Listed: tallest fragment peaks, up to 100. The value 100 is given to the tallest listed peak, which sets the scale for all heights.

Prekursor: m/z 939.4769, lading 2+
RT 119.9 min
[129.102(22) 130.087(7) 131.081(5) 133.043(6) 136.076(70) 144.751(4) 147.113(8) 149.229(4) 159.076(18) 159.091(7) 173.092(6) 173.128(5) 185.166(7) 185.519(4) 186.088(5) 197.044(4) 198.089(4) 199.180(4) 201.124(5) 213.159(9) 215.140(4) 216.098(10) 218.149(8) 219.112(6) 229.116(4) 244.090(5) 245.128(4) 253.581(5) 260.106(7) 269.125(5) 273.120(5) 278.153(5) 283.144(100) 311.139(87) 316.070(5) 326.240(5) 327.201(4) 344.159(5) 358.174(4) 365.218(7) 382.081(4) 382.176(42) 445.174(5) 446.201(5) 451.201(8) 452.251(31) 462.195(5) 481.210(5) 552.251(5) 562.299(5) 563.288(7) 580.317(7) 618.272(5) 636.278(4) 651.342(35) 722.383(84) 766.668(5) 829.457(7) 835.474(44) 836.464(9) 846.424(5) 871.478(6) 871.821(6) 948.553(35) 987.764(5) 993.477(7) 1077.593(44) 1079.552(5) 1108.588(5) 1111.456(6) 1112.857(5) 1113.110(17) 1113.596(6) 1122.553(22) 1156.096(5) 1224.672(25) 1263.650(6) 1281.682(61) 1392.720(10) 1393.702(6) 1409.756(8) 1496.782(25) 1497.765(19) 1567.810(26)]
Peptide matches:
* YFASQGFELIAAQSFAK (0.99)
Molecular formula: C89H128N20O25
Calculated mass: 1876.9359 Da
Matched intensity: 75%
Bond coverage: 15 of 16
Observed mass: 1876.939 Da
Residues whose order the peaks leave open: Y1-F2
Peak annotations: 129.102 = y1-H2O | 130.087 = y1-NH3 | 131.081 = int(AS-CO) | 136.076 = Imm-Y | 147.113 = y1 | 159.076 = int(AS) | 186.088 = int(QG) | 198.089 = int(SQ-H2O) | 201.124 = y2-NH3 | 216.098 = int(SQ) | 218.149 = y2 | 219.112 = int(FA) | 273.120 = int(SQG) | 283.144 = a2 | 311.139 = b2 | 344.159 = int(ASQG) | 358.174 = int(AAQS) | 365.218 = y3 | 382.176 = b3 | 451.201 = b4-H2O | 452.251 = y4 | 562.299 = y5-H2O | 563.288 = y5-NH3 | 580.317 = y5 | 636.278 = b6-H2O | 651.342 = y6 | 722.383 = y7 | 835.474 = y8 | 948.553 = y9 | 1077.593 = y10 | 1224.672 = y11 | 1281.682 = y12 | 1392.720 = y13-NH3 | 1409.756 = y13 | 1496.782 = y14 | 1567.810 = y15

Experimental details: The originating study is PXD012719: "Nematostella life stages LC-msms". Biological source: Nematostella vectensis. The proteins were cleaved with trypsin. Spectra were recorded on Q Exactive using HCD fragmentation.